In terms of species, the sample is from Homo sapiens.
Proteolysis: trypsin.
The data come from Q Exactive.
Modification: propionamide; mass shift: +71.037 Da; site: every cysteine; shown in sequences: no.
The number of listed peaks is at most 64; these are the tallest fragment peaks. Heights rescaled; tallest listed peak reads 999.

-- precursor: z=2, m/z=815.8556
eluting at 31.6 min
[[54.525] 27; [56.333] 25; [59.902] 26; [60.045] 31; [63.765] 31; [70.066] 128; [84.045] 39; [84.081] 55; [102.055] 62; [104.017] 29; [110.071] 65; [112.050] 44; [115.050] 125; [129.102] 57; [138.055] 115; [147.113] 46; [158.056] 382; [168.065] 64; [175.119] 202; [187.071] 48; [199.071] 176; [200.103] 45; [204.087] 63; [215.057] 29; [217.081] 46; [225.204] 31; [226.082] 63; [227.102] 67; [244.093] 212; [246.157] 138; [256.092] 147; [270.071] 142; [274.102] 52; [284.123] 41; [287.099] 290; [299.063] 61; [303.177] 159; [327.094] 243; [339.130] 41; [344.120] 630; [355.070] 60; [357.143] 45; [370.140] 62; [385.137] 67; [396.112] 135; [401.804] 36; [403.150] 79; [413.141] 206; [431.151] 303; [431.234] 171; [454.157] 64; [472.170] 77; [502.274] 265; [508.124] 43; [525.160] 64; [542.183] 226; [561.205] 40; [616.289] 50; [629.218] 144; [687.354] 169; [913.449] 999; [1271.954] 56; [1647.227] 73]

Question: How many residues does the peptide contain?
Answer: 15 amino acid residues.

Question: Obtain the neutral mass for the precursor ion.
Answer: That works out to 1629.697 Da: (m/z − 1.00728) × 2.

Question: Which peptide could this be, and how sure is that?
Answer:
1. [+43.0058]-NEGSESAPEGQAQQR 0.90

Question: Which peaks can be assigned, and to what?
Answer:
- 60.045: immonium S
- 70.066: immonium P
- 84.045: immonium E-H2O
- 102.055: immonium E
- 158.056: b1+
- 175.119: y1+
- 187.071: int. EG
- 199.071: int. SE-H2O
- 200.103: int. QA
- 217.081: int. SE
- 227.102: int. PE
- 256.092: int. EGS-H2O
- 270.071: b2-NH3+
- 274.102: int. EGS
- 284.123: int. PEG
- 287.099: b2+
- 303.177: y2+
- 327.094: b3-NH3+
- 344.120: b3+
- 413.141: b4-H2O+
- 431.151: b4+
- 431.234: y3+
- 502.274: y4+
- 542.183: b5-H2O+
- 629.218: b6-H2O+
- 687.354: y6+
- 913.449: y8+

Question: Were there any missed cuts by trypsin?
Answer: No site was missed.

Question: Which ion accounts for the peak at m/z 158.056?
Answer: Identity of m/z 158.056: b1+ - the first residue (N), charge 1+.

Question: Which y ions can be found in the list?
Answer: y1, y2, y3, y4, y6 and y8.